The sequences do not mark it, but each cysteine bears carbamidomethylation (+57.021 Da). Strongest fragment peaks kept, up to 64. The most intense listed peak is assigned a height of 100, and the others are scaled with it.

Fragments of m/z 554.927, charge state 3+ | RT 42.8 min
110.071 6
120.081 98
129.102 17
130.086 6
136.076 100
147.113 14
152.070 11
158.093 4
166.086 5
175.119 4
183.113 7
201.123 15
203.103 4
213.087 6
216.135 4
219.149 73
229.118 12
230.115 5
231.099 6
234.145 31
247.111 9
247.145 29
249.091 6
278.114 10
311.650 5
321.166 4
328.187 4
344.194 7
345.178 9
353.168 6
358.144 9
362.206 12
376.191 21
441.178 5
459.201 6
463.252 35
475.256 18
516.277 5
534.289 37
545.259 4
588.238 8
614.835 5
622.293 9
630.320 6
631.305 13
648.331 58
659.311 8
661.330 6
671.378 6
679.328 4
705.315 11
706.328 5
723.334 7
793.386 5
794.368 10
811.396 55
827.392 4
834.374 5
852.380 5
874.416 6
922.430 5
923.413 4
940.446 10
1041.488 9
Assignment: FVEVM[Oxidation]TEYNATQSK, probability 0.99
PTMs: oxidation on M5; Intensity explained: 85%; Protein's organism: Homo sapiens; Measured neutral mass: 1661.759 Da
Labelled peaks:
mz,ion
120.081,F immonium
129.102,y1-H2O
130.086,y1-NH3
136.076,Y immonium
147.113,y1
201.123,int. VE-CO
203.103,int. TE-CO
213.087,int. TE-H2O
216.135,y2-H2O
219.149,a2
229.118,int. VE
230.115,int. TQ
231.099,int. TE
234.145,y2
247.111,int. VM[Oxidation]
247.145,b2
249.091,int. M[Oxidation]T
278.114,int. YN
328.187,int. VEV
344.194,y3-H2O
345.178,y3-NH3
362.206,y3
376.191,b3
463.252,y4
475.256,b4
516.277,y5-H2O
534.289,y5
622.293,b5
630.320,y6-H2O
631.305,y6-NH3
648.331,y6
723.334,b6
793.386,y7-H2O
794.368,y7-NH3
811.396,y7
834.374,b7-H2O
852.380,b7
922.430,y8-H2O
923.413,y8-NH3
940.446,y8
1041.488,y9

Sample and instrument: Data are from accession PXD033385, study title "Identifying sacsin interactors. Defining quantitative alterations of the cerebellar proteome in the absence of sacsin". Organisms in this study: Homo sapiens and Mus musculus. Protease used: trypsin. The peptide ions were fragmented by HCD.